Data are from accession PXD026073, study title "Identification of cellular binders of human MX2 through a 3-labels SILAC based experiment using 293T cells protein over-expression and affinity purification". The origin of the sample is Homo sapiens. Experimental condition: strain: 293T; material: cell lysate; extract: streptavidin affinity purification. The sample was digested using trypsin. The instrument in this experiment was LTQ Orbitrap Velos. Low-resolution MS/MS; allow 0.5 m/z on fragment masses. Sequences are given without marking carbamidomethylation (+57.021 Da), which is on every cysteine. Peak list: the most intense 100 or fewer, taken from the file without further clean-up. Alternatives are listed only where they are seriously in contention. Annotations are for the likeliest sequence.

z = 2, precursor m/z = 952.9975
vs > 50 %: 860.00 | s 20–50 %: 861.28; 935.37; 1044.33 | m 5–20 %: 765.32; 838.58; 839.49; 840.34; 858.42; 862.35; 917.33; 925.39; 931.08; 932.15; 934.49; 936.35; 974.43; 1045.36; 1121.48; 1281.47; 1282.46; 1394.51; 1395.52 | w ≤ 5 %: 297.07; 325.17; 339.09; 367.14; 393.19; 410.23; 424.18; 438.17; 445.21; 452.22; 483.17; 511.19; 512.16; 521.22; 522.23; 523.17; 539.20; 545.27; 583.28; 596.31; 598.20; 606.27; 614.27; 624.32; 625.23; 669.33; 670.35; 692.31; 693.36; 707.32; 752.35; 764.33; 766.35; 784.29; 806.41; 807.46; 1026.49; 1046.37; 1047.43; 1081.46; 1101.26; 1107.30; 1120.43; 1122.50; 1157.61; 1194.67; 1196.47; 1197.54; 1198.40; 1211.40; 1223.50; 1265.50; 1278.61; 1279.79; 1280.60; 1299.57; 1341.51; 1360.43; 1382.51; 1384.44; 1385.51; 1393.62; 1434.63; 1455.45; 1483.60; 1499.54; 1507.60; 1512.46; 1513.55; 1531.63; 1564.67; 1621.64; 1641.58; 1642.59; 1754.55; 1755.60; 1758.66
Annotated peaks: y6 = 764.33; y7 +P = 861.28; y8 +L = 974.43; y9 +F = 1121.48; y10 +C = 1281.47; y11 +L = 1394.51; y15++ = 860.00; b6 = 511.19; b7 +L = 624.32; b8 +C = 784.29; b9 +F = 931.08; b10 +L = 1044.33; b12 +PG = 1198.40; b13 +W = 1384.44; b10-H2O = 1026.49; b6 M+1 = 512.16; b7 M+1 = 625.23; y7 M+1 = 862.35; b9 M+1 = 932.15; b10 M+1 = 1045.36; y9 M+1 = 1122.50; y10 M+1 = 1282.46; b13 M+1 = 1385.51; y11 M+1 = 1395.52
Putative peptide: GEPGGILCFLPGWQEIK(+4)
Conf.: near certain, 99%
Mods: a SILAC label on K17 | Calculated mass: 1903.9804 Da | Error: +0.0 ppm | Backbone bonds with an ion: 9 of 16 | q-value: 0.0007 | Organism: Homo sapiens | Neutral mass: 1903.980 Da